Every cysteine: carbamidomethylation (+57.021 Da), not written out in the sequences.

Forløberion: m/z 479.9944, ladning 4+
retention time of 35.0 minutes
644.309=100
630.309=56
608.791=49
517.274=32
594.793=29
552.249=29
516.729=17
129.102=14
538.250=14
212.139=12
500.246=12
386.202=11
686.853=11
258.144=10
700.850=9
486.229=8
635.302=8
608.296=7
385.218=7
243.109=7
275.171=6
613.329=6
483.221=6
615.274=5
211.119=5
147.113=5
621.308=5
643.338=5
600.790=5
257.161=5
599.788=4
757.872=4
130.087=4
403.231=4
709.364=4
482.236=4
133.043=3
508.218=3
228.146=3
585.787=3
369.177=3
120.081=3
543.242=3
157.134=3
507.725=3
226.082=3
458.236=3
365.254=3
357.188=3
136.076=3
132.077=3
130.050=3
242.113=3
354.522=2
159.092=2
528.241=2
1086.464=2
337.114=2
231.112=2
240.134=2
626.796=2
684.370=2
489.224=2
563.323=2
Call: AREEECTRALALNQQK - 99%
Formula: C77H133N27O28S
Error: -2.6 ppm
Explained intensity: 67%
Backbone bonds with an ion: 12 of 15
Protein match: Structural maintenance of chromosomes protein (LOC113505843, A0A7E5WUG4)
Organism: Trichoplusia ni
Order taken from the database: A1-R2, C6-R8
Labelled peaks: [(129.10, "y1-H2O"), (130.09, "y1-NH3"), (133.04, "Imm-C(cam)"), (147.11, "y1"), (211.12, "b2-NH3"), (228.15, "b2"), (243.11, "internal NQ"), (257.16, "y2-H2O"), (258.14, "y2-NH3"), (275.17, "y2"), (357.19, "b3"), (385.22, "y3-H2O"), (386.20, "y3-NH3"), (403.23, "y3"), (458.24, "a4"), (486.23, "b4"), (489.22, "internal CTRA"), (500.25, "y4-NH3"), (507.73, "b8-H2O++"), (508.22, "b8-NH3++"), (516.73, "b8++"), (517.27, "y4"), (543.24, "b9-H2O++"), (552.25, "b9++"), (563.32, "y10-NH3++"), (599.79, "b10-H2O++"), (608.79, "b10++"), (613.33, "y5-NH3"), (615.27, "b5"), (635.30, "b11-H2O++"), (643.34, "y11-NH3++"), (644.31, "b11++"), (684.37, "y6-NH3"), (700.85, "b12++"), (757.87, "b13++"), (1086.46, "b9-NH3")]

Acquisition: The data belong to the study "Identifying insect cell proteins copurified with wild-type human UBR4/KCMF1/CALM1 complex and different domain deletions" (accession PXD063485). Sampled organism(s): Trichoplusia ni. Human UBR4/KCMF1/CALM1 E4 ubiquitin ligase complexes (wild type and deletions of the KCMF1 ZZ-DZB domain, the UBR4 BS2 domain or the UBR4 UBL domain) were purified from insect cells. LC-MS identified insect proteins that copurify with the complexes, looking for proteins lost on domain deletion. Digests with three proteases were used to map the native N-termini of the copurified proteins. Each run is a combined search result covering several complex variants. The sample: strain: High Five cells; material: purified recombinant human UBR4/KCMF1/CALM1 complex with copurified insect proteins; extract: HisTrap affinity and size-exclusion purification. Enzymatic digestion was performed using trypsin. Instrument used: Orbitrap Exploris 480. Fragmentation used: HCD.